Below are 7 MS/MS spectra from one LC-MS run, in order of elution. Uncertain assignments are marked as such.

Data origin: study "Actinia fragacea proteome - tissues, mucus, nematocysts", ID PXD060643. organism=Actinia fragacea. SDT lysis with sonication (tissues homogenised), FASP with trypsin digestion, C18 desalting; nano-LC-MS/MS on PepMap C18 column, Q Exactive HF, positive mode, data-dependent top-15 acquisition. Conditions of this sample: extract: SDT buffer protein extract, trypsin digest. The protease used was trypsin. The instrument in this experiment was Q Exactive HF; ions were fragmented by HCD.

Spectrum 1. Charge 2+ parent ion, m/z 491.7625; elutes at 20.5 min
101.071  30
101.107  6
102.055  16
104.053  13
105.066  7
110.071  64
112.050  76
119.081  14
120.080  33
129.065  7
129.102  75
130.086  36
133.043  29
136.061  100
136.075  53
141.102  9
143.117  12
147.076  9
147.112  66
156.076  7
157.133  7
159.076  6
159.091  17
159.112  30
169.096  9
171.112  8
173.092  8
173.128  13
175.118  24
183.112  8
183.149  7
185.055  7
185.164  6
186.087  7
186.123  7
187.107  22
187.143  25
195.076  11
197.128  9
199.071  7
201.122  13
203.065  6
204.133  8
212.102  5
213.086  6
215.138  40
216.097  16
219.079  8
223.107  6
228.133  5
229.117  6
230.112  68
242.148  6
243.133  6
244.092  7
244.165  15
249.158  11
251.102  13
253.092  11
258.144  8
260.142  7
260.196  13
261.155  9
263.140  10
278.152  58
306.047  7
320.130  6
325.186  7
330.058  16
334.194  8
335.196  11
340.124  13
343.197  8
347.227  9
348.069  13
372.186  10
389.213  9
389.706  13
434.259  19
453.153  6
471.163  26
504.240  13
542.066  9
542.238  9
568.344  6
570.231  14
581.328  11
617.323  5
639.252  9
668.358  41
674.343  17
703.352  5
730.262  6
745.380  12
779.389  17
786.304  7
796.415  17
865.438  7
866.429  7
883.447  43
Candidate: VSQSFSSIK (0.99)
Theoretical neutral mass: 981.5131 Da; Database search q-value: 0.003
Fragment annotation: {"y1": 147.11, "y2": 260.20, "y3": 347.23, "y4": 434.26, "y5": 581.33, "y6": 668.36, "y7": 796.42, "y8": 883.45, "b2": 187.11, "y1-H2O": 129.10, "y1-NH3": 130.09, "y7-NH3": 779.39, "y7-H2O^2": 389.71, "y8-H2O": 865.44, "y8-NH3": 866.43, "b2-H2O": 169.10, "a2": 159.11, "Q immonium": 101.07, "K immonium": 101.11, "F immonium": 120.08}

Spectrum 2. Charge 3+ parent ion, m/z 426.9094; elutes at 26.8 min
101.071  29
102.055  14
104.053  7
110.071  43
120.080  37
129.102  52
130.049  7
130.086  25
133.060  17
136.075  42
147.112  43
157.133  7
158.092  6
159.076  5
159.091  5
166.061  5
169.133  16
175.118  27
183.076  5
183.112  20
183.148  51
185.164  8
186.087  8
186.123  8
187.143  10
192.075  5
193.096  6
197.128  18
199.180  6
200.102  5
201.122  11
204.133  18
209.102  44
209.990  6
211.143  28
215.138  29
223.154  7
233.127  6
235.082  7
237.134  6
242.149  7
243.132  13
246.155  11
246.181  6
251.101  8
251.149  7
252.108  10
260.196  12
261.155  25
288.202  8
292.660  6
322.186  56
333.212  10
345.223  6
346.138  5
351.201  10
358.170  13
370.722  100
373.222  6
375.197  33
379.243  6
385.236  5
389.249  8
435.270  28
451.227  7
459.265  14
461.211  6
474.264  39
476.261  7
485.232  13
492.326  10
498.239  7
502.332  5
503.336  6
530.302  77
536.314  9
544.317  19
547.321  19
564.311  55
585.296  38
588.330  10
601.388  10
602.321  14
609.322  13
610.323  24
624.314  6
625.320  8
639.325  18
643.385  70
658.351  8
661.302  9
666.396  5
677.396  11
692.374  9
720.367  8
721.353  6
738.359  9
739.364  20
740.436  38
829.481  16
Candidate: AHIIEIQVNGGK (0.99)
Theoretical neutral mass: 1277.7092 Da; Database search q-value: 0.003
Fragment annotation: {"y1": 147.11, "y2": 204.13, "y3": 261.16, "y4": 375.20, "y5": 474.26, "y6": 602.32, "b2": 209.10, "b3": 322.19, "b4": 435.27, "b5": 564.31, "b6": 677.40, "y1-H2O": 129.10, "y1-NH3": 130.09, "y2-H2O": 186.12, "y4-NH3": 358.17, "y6-NH3": 585.30, "a5": 536.31, "Q immonium": 101.07, "E immonium": 102.06, "H immonium": 110.07}

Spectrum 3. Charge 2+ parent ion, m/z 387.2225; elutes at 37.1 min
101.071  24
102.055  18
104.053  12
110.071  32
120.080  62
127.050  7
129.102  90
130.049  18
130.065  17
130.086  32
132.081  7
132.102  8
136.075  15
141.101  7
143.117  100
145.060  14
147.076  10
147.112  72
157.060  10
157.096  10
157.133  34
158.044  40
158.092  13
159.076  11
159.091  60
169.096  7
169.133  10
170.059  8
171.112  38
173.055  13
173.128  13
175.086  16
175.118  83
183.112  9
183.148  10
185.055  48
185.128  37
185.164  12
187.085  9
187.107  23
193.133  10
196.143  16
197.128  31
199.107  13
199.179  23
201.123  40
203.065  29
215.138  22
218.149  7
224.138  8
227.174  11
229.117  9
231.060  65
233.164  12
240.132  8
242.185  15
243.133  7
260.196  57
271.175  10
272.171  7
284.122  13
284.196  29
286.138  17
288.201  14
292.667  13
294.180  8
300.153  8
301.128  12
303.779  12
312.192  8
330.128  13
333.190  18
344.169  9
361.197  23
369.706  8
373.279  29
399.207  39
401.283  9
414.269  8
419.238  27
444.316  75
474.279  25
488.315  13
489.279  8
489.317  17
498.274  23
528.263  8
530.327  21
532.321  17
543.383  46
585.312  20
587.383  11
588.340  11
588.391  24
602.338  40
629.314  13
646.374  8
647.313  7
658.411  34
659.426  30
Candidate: DDAVIIK (0.55) / SDTPILK (0.10) / other (0.35)
Fragment annotation for the leading candidate: {"y1": 147.11, "y2": 260.20, "y3": 373.28, "y5": 543.38, "y6": 658.41, "b2": 231.06, "y1-H2O": 129.10, "y1-NH3": 130.09, "y2-H2O": 242.19, "a2": 203.07}

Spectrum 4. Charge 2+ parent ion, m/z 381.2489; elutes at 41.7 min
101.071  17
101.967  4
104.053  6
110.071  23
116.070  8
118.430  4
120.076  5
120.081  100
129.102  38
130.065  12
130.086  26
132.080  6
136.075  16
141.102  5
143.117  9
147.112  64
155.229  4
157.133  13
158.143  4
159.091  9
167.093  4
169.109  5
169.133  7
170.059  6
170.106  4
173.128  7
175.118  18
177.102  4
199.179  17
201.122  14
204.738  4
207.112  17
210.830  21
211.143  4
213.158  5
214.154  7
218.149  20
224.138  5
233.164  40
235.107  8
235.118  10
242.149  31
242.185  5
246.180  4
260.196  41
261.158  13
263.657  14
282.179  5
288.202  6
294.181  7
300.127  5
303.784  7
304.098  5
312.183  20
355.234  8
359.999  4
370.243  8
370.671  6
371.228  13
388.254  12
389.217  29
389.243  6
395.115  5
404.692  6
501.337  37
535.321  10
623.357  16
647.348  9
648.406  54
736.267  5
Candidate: none found

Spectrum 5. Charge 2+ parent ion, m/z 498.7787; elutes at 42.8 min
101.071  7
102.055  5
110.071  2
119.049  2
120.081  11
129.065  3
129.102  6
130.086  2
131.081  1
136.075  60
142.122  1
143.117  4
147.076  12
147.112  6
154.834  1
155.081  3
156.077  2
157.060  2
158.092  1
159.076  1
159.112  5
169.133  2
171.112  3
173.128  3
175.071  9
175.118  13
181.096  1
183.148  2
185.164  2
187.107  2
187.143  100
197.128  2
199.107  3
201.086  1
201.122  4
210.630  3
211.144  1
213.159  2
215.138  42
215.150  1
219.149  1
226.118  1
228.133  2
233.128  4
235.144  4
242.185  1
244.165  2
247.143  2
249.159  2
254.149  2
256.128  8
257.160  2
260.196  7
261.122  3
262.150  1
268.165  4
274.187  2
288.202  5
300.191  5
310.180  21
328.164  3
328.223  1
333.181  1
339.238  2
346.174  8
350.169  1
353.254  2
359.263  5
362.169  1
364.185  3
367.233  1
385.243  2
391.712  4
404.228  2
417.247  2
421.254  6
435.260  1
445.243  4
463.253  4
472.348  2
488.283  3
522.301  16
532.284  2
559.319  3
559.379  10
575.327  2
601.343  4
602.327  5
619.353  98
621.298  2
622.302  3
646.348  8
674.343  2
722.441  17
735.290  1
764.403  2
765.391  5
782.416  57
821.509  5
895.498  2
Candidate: TLYPTFVR (0.99)
Theoretical neutral mass: 995.5440 Da; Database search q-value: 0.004
Fragment annotation: {"y1": 175.12, "y2": 274.19, "y3": 421.25, "y4": 522.30, "y5": 619.35, "y5^2": 310.18, "y6": 782.42, "y6^2": 391.71, "y7": 895.50, "b2": 215.14, "y1-NH3": 158.09, "y2-NH3": 257.16, "y3-NH3": 404.23, "y5-H2O": 601.34, "y5-NH3": 602.33, "y6-H2O": 764.40, "y6-NH3": 765.39, "b2-H2O": 197.13, "a2": 187.14, "int PT-CO": 171.11, "int PT-H2O": 181.10, "int PT": 199.11, "int FV-CO": 219.15, "int YP-CO": 233.13, "int FV": 247.14, "int YP": 261.12, "int PTF-H2O": 328.16, "int PTF": 346.17, "int YPT": 362.17, "int PTFV": 445.24, "F immonium": 120.08, "Y immonium": 136.08}

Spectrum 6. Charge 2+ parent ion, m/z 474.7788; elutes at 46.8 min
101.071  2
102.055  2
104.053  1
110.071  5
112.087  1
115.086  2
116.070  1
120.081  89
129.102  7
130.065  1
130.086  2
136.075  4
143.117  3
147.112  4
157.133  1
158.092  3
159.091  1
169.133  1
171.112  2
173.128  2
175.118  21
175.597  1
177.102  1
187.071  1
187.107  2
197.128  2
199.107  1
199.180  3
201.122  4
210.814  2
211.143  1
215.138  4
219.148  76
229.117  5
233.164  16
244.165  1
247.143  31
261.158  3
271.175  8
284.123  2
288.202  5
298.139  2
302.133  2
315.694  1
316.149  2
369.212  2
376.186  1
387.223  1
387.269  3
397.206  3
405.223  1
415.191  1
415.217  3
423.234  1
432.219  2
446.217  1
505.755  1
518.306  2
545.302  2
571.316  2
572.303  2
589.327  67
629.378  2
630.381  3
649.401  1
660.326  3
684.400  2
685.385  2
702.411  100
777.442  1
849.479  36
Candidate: VFIDSVIR (0.95)
Theoretical neutral mass: 947.5440 Da; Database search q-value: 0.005
Fragment annotation: {"y1": 175.12, "y2": 288.20, "y3": 387.27, "y5": 589.33, "y6": 702.41, "y7": 849.48, "b2": 247.14, "y1-NH3": 158.09, "y2-NH3": 271.18, "y5-H2O": 571.32, "y5-NH3": 572.30, "y6-H2O": 684.40, "y6-NH3": 685.39, "a2": 219.15, "int SV": 187.11, "int ID-CO": 201.12, "int ID": 229.12, "int FI-CO": 233.16, "int FI": 261.16, "int DSV-H2O": 284.12, "int IDS-H2O": 298.14, "int DSV": 302.13, "int IDS": 316.15, "int FID": 376.19, "int IDSV": 415.22, "R-NH3 immonium": 112.09, "F immonium": 120.08}

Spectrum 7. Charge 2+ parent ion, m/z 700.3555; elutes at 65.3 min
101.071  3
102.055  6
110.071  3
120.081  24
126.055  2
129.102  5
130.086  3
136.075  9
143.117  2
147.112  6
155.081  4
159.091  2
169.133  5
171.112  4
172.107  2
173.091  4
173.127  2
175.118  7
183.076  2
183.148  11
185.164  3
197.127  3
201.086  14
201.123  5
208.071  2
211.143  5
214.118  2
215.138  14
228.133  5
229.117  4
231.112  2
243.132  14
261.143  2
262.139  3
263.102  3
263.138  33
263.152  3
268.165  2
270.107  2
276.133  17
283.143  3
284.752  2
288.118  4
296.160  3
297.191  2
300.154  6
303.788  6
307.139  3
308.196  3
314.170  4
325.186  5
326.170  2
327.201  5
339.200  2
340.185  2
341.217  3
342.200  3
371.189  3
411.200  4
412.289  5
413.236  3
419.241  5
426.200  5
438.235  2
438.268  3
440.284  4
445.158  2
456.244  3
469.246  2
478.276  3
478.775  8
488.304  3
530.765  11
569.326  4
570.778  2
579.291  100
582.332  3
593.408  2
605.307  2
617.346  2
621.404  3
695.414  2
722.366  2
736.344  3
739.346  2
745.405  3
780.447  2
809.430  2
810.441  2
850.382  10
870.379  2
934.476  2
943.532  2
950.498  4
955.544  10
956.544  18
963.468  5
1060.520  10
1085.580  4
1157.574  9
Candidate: no reliable match